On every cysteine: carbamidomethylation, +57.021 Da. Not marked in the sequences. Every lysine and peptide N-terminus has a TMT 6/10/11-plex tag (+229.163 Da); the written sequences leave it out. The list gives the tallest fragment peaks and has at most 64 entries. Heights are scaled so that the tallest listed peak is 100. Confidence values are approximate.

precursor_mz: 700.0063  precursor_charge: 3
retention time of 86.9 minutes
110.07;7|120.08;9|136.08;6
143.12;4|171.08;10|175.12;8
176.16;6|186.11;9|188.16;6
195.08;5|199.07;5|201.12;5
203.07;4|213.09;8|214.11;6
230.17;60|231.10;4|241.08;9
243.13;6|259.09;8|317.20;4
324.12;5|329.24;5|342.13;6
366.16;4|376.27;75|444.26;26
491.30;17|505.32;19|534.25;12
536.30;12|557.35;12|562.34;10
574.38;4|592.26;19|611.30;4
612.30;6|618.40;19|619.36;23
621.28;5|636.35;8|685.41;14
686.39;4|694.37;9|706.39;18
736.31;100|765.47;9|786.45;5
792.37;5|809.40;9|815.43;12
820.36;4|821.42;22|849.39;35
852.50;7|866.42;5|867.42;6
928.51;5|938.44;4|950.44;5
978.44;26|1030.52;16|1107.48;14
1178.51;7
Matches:
1. SGCSDLEEAVDSGADK (confidence 0.99)
Chemical formula: C79[13C]8H142N20[15N]2O35S; Theoretical neutral mass: 2096.9938 Da; Intensity explained: 56%; Cleavages seen: 14 of 15; From protein: Golgi-specific brefeldin A-resistance guanine nucleotide exchange factor 1 (GBF1, Q92538); Residues: 660-675; Taxon: Homo sapiens; Precursor neutral mass: 2096.997 Da; Stretches of unproven order: G2-C3
Marked peaks: 203.07 SD internal, 230.17 whole tag, 231.10 EE-CO internal, 241.08 EE-H2O internal, 243.13 LE internal, 259.09 EE internal, 317.20 b1, 376.27 y1, 491.30 y2, 534.25 b3, 562.34 y3, 619.36 y4, 621.28 b4, 706.39 y5, 736.31 b5, 821.42 y6, 849.39 b6, 950.44 a7, 978.44 b7, 1107.48 b8, 1178.51 b9

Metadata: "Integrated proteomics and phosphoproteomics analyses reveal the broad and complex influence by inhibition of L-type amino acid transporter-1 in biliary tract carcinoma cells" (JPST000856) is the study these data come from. Organism(s): Homo sapiens. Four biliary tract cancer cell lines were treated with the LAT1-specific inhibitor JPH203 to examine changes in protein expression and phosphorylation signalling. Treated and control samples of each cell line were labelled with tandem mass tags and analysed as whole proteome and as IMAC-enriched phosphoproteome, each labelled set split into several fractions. Conditions of this sample: strain: KKU-100; material: biliary tract cancer cells; extract: whole proteome. Digestion: trypsin. Source instrument: Q Exactive.